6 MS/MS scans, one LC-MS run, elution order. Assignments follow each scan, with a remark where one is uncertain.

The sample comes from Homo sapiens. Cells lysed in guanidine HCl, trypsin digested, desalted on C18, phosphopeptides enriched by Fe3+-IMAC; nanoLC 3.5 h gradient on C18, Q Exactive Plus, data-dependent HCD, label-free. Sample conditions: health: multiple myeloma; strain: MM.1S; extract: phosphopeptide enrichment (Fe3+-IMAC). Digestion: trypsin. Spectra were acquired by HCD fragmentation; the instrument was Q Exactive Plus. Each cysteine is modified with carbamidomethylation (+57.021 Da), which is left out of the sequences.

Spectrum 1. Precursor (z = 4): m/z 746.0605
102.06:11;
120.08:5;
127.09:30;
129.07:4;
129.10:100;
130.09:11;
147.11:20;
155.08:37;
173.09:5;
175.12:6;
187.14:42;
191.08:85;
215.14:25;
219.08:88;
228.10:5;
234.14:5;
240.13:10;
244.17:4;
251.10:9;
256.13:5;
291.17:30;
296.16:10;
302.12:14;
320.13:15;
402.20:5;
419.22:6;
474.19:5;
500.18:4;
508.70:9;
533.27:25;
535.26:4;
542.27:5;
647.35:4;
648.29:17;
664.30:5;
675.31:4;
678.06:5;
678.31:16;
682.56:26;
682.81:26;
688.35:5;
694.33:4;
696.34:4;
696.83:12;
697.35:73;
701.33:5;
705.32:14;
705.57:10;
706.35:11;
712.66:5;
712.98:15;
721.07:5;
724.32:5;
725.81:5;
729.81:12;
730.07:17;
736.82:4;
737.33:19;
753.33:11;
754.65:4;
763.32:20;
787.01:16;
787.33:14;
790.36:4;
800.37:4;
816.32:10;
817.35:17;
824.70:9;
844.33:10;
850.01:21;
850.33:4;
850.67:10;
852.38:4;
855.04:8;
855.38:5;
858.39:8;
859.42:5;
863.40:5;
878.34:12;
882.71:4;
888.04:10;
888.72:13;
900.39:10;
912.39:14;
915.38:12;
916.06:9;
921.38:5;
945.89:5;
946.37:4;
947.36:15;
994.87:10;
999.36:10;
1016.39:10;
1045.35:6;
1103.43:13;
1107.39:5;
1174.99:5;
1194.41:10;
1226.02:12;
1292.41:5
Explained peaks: [(102.06, "imm(E)"), (129.10, "y1-H2O"), (130.09, "y1-NH3"), (147.11, "y1"), (155.08, "b2-CH4SO"), (191.08, "a2"), (219.08, "b2"), (234.14, "y2"), (256.13, "b3-CH4SO"), (291.17, "y3"), (302.12, "b3-H2O"), (320.13, "b3"), (402.20, "y4-NH3"), (419.22, "y4"), (474.19, "y9-H3PO4 2+"), (533.27, "y5"), (648.29, "y6"), (678.31, "b7"), (697.35, "int PNKDLE"), (729.81, "precursor-CH4SO 4+"), (730.07, "precursor-CH4SO 4+ isotope"), (763.32, "y7"), (816.32, "y22 3+"), (850.01, "y23 3+"), (878.34, "y8"), (921.38, "y25 3+"), (945.89, "y17-H3PO4 2+"), (946.37, "y16 2+"), (947.36, "y9-H3PO4"), (994.87, "y17 2+"), (1045.35, "y9"), (1107.39, "y10-H3PO4"), (1174.99, "y22-H3PO4 2+"), (1194.41, "y11-H3PO4"), (1292.41, "y11")]
ID: M(+15.99)ATLTSGGEKPNKDLESCS(+79.97)DDDNQGSK via the M+1 peak [secure, 98%]
Formula: C113H187N34O54PS2 | Calculated mass: 2979.2111 Da | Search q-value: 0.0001 | Measured neutral mass: 2980.213 Da (M+1 peak)

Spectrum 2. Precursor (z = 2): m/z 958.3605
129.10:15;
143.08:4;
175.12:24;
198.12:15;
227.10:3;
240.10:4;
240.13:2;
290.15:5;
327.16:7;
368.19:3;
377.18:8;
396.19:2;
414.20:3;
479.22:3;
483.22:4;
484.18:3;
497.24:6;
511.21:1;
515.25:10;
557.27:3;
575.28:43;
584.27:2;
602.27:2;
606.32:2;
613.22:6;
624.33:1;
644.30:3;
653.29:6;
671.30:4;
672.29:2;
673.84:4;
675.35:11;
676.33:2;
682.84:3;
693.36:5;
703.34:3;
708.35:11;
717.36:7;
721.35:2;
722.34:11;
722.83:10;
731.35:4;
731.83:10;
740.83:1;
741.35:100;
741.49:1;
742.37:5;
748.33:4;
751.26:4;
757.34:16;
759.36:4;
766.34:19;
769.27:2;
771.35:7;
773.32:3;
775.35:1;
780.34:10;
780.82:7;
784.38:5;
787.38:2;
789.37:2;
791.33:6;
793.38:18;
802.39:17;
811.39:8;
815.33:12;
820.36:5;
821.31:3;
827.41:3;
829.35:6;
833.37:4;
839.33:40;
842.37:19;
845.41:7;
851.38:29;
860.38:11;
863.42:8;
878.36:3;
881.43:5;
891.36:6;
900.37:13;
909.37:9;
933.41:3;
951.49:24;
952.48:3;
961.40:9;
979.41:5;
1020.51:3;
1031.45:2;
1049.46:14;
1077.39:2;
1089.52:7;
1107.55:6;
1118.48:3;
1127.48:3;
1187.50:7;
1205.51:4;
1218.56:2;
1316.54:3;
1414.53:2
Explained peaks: [(175.12, "y1"), (290.15, "y2"), (377.18, "y3"), (484.18, "b4"), (515.25, "b5-H3PO4"), (557.27, "y5-H2O"), (575.28, "y5"), (602.27, "b6-H3PO4"), (613.22, "b5"), (644.30, "y6-H3PO4"), (731.83, "y13-H3PO4 2+"), (741.35, "y7-H3PO4"), (780.82, "y13 2+"), (815.33, "y14-H3PO4 2+"), (821.31, "y7-H2O"), (839.33, "y7"), (909.37, "precursor-H3PO4 2+"), (951.49, "y9-H3PO4"), (979.41, "b9-H3PO4"), (1049.46, "y9"), (1077.39, "b9"), (1118.48, "y10-H3PO4"), (1205.51, "y11-H3PO4"), (1414.53, "y12-H2O")]
ID: TSS(+79.97)KESS(+79.97)PIPS(+79.97)PTSDR [uncertain, 45%]; alternatively TS(+79.97)SKESS(+79.97)PIPS(+79.97)PTSDR [outside chance, 30%]; alternatively T(+79.97)SSKESS(+79.97)PIPS(+79.97)PTSDR [outside chance, 20%]
These differ only in where the modification sits.
Measured neutral mass: 1914.706 Da

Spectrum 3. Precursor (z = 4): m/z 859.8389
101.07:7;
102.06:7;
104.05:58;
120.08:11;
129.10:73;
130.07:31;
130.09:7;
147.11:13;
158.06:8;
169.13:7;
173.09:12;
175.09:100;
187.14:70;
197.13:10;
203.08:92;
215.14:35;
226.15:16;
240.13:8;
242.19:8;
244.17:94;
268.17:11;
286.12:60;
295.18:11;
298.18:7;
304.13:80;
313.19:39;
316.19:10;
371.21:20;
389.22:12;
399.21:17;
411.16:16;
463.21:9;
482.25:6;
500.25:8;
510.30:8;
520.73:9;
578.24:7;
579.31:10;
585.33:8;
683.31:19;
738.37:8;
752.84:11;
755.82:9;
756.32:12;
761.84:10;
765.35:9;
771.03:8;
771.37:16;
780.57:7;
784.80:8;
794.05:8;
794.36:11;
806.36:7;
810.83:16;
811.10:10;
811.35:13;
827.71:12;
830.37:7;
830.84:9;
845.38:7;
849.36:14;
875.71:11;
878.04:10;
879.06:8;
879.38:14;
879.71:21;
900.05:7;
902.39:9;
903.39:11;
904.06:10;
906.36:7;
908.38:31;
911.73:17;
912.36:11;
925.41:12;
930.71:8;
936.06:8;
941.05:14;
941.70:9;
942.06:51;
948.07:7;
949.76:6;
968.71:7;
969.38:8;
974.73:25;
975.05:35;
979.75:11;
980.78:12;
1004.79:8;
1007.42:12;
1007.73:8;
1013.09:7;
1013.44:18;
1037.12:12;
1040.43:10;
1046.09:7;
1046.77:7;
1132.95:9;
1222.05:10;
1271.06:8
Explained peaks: [(101.07, "imm(Q)"), (102.06, "imm(E)"), (104.05, "imm(M)"), (129.10, "y1-H2O"), (130.09, "y1-NH3"), (147.11, "y1"), (173.09, "int AT"), (175.09, "a2"), (187.14, "int TL-CO"), (197.13, "int TL-H2O"), (203.08, "b2"), (215.14, "int TL"), (226.15, "y2-H2O"), (244.17, "y2"), (286.12, "b3-H2O"), (298.18, "int TLT-H2O"), (304.13, "b3"), (313.19, "y3-H3PO4"), (316.19, "int TLT"), (399.21, "b4-H2O"), (411.16, "y3"), (463.21, "y8 2+"), (500.25, "b5-H2O"), (520.73, "y9 2+"), (578.24, "y10 2+"), (585.33, "y6-H3PO4"), (683.31, "y6"), (830.37, "b9-H3PO4"), (908.38, "y8-NH3"), (925.41, "y8"), (1040.43, "y9")]
ID: MATLTS(+79.97)GGEKPNKDLES(+79.97)CSDDDNQGSKS(+79.97)PK [outside chance, 35%]; alternatively MATLTS(+79.97)GGEKPNKDLESCS(+79.97)DDDNQGSKS(+79.97)PK [outside chance, 15%]; alternatively MATLTSGGEKPNKDLES(+79.97)CS(+79.97)DDDNQGSKS(+79.97)PK [outside chance, 15%]; alternatively MATLT(+79.97)SGGEKPNKDLES(+79.97)CSDDDNQGSKS(+79.97)PK [outside chance, 10%]; alternatively anything else [outside chance, 25%]
These differ only in where the modification sits.
Measured neutral mass: 3435.326 Da

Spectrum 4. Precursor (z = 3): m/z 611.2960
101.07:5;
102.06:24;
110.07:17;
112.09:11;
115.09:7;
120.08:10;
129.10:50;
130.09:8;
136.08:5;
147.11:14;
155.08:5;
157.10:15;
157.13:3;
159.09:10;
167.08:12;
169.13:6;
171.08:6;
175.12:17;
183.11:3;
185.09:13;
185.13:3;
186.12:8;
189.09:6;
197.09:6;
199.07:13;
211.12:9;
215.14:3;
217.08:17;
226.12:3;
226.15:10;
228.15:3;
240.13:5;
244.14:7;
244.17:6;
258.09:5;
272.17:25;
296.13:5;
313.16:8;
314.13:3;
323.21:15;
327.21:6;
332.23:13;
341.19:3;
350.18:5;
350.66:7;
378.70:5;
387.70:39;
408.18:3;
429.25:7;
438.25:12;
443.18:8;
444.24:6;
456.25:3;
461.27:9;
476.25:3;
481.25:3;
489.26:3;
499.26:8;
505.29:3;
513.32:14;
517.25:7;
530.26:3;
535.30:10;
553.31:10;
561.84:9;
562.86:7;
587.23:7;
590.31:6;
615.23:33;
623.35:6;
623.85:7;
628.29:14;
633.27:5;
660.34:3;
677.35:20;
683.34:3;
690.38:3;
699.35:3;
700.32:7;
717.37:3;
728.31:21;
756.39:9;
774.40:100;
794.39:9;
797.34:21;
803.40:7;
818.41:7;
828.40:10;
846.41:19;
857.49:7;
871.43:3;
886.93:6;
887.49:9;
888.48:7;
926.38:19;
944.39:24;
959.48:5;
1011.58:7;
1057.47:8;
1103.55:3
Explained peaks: [(102.06, "imm(E)"), (112.09, "imm(R-NH3)"), (120.08, "imm(F)"), (129.10, "y1-H2O"), (130.09, "y1-NH3"), (147.11, "y1"), (157.10, "int PS-CO"), (167.08, "int PS-H2O"), (185.09, "int PS"), (186.12, "int GK"), (189.09, "int SE-CO"), (199.07, "int SE-H2O"), (217.08, "int SE"), (244.14, "b2"), (296.13, "int PSE-H2O"), (313.16, "b3-H3PO4"), (314.13, "int PSE"), (332.23, "y3"), (378.70, "y7-H2O 2+"), (387.70, "y7 2+"), (408.18, "b7 2+"), (443.18, "int PSEE"), (444.24, "y8 2+"), (461.27, "y4"), (517.25, "b5-H3PO4"), (587.23, "a5"), (590.31, "y5"), (615.23, "b5"), (628.29, "int PSEEGK"), (677.35, "y6"), (700.32, "a6"), (717.37, "b7-H3PO4"), (728.31, "b6"), (756.39, "y7-H2O"), (774.40, "y7"), (797.34, "b7-H2O"), (846.41, "b8-H3PO4"), (926.38, "b8-H2O"), (944.39, "b8"), (1057.47, "b9"), (1103.55, "y10")]
ID: RSS(+79.97)GFISELPSEEGKK via the M+1 peak [probable, 90%]; alternatively RS(+79.97)SGFISELPSEEGKK via the M+1 peak [outside chance, 10%]
These differ only in where the modification sits.
Formula: C75H124N21O30P | Calculated mass: 1829.8561 Da | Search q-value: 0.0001 | Measured neutral mass: 1830.866 Da (M+1 peak)

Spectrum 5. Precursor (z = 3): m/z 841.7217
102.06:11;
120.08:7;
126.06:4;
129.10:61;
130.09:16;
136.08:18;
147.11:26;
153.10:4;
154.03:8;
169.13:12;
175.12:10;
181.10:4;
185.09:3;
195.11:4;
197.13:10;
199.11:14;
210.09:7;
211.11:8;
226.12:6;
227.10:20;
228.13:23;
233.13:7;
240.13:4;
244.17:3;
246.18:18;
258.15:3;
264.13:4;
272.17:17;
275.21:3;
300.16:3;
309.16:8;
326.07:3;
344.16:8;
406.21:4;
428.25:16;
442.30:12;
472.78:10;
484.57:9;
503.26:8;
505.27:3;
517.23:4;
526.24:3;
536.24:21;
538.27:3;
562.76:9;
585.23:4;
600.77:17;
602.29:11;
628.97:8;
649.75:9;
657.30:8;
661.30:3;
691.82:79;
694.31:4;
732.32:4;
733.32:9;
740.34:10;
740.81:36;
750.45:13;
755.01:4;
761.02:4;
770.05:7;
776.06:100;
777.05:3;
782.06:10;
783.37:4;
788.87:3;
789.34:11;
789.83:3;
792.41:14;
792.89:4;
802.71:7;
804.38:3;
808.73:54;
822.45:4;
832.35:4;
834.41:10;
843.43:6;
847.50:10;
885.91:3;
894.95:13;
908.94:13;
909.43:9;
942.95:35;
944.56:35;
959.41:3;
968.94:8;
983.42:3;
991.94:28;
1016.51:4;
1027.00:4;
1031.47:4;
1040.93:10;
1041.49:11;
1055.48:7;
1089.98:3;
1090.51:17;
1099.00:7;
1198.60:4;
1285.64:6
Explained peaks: [(102.06, "imm(E)"), (129.10, "y1-H2O"), (130.09, "y1-NH3"), (147.11, "y1"), (246.18, "y2"), (309.16, "int PPN"), (406.21, "int PPPN"), (442.30, "y4"), (472.78, "y9 2+"), (503.26, "int PPPPN"), (536.24, "b10-H3PO4 2+"), (585.23, "b10 2+"), (600.77, "b11-H3PO4 2+"), (602.29, "b6"), (649.75, "b11 2+"), (657.30, "b12-H3PO4 2+"), (740.81, "b13-H3PO4 2+"), (750.45, "y7"), (789.34, "b14-H3PO4 2+"), (808.73, "precursor-H3PO4 3+"), (847.50, "y8"), (944.56, "y9"), (991.94, "b18-H3PO4 2+"), (1040.93, "b18 2+"), (1089.98, "b20-H3PO4 2+")]
ID: AGTRTDS(+79.97)REDEIS(+79.97)PPPPNPVVK via the M+1 peak [favoured, 80%]; alternatively AGTRT(+79.97)DSREDEIS(+79.97)PPPPNPVVK via the M+1 peak [outside chance, 5%]; alternatively anything else [outside chance, 15%]
These differ only in where the modification sits.
Measured neutral mass: 2522.143 Da (M+1 peak)

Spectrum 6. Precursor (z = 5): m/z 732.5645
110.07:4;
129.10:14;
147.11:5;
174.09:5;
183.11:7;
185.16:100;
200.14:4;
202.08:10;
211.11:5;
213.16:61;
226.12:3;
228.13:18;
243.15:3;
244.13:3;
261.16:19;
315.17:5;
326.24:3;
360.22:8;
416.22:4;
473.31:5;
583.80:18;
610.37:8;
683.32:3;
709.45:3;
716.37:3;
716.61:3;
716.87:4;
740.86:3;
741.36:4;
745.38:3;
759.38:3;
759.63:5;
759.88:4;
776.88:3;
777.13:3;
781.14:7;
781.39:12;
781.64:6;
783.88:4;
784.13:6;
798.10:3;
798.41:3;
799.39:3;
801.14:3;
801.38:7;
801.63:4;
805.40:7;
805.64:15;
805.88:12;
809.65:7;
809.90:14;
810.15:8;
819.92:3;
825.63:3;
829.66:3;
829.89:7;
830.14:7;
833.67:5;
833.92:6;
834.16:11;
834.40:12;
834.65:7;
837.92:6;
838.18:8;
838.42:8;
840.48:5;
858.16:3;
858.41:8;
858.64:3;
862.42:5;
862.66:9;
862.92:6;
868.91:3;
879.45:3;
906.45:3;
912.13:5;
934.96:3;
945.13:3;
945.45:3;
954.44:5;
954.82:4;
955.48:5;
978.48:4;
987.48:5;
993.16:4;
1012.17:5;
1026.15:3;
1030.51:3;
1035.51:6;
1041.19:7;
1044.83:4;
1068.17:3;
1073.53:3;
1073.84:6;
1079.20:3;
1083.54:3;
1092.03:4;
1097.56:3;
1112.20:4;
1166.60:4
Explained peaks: [(110.07, "imm(H)"), (129.10, "y1-H2O"), (147.11, "y1"), (185.16, "a2"), (213.16, "b2"), (228.13, "int GAV"), (243.15, "y2-H2O"), (244.13, "y2-NH3"), (261.16, "y2"), (315.17, "int INS"), (326.24, "b3"), (360.22, "y3"), (473.31, "y4"), (583.80, "y10-H3PO4 2+"), (610.37, "y5"), (709.45, "y6"), (819.92, "y15-H3PO4 2+"), (840.48, "y7"), (868.91, "y15 2+"), (987.48, "y27 3+"), (1166.60, "y10-H3PO4")]
ID: LVINSGNGAVEDRKPSGLNGEASKS(+79.97)QEMVHLVNK via the M+1 peak [uncertain, 55%]; alternatively LVINSGNGAVEDRKPSGLN(+0.98)GEAS(+79.97)KSQEMVHLVNK [outside chance, 25%]; alternatively LVINSGN(+0.98)GAVEDRKPSGLNGEAS(+79.97)KSQEMVHLVNK [outside chance, 5%]; alternatively anything else [outside chance, 15%]
Measured neutral mass: 3657.786 Da (M+1 peak)